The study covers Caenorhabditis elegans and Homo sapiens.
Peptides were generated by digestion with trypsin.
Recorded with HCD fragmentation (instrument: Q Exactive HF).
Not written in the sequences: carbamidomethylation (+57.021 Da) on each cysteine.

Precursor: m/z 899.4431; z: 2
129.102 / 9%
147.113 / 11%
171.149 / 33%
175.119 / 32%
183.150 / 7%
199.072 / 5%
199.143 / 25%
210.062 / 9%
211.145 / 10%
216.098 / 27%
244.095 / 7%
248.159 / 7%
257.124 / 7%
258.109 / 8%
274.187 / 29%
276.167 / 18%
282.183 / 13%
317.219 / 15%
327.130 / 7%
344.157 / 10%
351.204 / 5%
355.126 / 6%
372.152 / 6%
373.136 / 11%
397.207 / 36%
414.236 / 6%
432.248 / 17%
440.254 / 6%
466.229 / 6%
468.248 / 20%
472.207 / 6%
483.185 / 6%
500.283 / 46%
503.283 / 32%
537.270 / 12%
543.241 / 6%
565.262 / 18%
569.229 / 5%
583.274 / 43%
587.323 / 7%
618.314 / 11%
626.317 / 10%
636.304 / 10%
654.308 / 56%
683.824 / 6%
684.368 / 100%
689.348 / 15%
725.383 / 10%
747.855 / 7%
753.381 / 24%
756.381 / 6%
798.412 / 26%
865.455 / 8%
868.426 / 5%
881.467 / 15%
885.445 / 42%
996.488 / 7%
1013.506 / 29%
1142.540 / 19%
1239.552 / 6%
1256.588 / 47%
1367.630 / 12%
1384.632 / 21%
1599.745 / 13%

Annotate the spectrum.
y1 +R	175.119
y2 +V	274.187
y4 +PE	500.283
y5 +S	587.323
y6 +P	684.368
y7 +N	798.412
y8 +S	885.445
y9 +Q	1013.506
y10 +E	1142.540
y11 +N	1256.588
y12 +Q	1384.632
y14 +SQ	1599.745
b2 +VV	199.143
b4 +SQ	414.236
y8-NH3	868.426
y9-NH3	996.488
y11-NH3	1239.552
y12-NH3	1367.630
y12-H2O++	683.824
y13-H2O++	747.855
b4-NH3	397.207
a2	171.149
internal-SQ	216.098
internal-NE	244.095
internal-QQ	257.124
internal-EQ	258.109
internal-SQQ	344.157
internal-QNE	372.152

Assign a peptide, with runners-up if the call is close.
VVSQQNEQSNPSPEVR (prob. 99%)